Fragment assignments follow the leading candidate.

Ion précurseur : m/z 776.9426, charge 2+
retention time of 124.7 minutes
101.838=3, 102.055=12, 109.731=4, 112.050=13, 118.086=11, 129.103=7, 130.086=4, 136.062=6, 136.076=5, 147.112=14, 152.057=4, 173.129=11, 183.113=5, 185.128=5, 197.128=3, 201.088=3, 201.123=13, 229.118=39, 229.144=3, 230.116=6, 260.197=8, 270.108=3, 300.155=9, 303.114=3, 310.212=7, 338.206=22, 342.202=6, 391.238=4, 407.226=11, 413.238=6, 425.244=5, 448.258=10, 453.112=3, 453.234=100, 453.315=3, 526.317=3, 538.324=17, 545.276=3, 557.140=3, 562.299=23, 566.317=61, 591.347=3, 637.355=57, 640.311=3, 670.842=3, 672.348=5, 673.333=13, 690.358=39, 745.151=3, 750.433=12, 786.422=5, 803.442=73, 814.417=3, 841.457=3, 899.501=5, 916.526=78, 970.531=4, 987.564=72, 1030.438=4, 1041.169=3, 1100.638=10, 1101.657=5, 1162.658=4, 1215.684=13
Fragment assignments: y1-H2O at 129.103 | y1-NH3 at 130.086 | y1 at 147.112 | int. LA at 185.128 | a2 at 197.128 | int. ID-CO at 201.123 | int. ID at 229.118 | y2 at 260.197 | int. DLA at 300.155 | int. NGM at 303.114 | a3 at 310.212 | b3 at 338.206 | int. LID at 342.202 | y3 at 391.238 | int. IDLA at 413.238 | y4 at 448.258 | b4 at 453.234 | a5 at 538.324 | y5-NH3 at 545.276 | y5 at 562.299 | b5 at 566.317 | b6 at 637.355 | y6-NH3 at 673.333 | y6 at 690.358 | b7 at 750.433 | y7-NH3 at 786.422 | y7 at 803.442 | y8-NH3 at 899.501 | y8 at 916.526 | y9-NH3 at 970.531 | y9 at 987.564 | y10 at 1100.638 | y11 at 1215.684
Potential peptides:
1. [-17.0265]-QLIDLALLQNGMLK [99%]
Theoretical neutral mass: 1551.8695 Da
Mass error: +0.8 ppm
Explained intensity: 83%
Bond coverage: 11 of 13
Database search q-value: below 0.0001
Precursor neutral mass: 1551.871 Da
Order not shown by the fragments: Q1-I3

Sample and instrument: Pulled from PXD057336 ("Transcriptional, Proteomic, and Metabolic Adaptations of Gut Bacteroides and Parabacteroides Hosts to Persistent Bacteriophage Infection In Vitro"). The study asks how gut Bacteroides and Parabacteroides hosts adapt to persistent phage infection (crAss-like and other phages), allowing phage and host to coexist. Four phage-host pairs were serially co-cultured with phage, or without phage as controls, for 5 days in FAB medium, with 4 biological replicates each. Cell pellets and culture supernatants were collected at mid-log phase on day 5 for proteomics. Proteolytic enzyme: trypsin. Mass spectrometer: Orbitrap Exploris 480. Fragmentation method: HCD.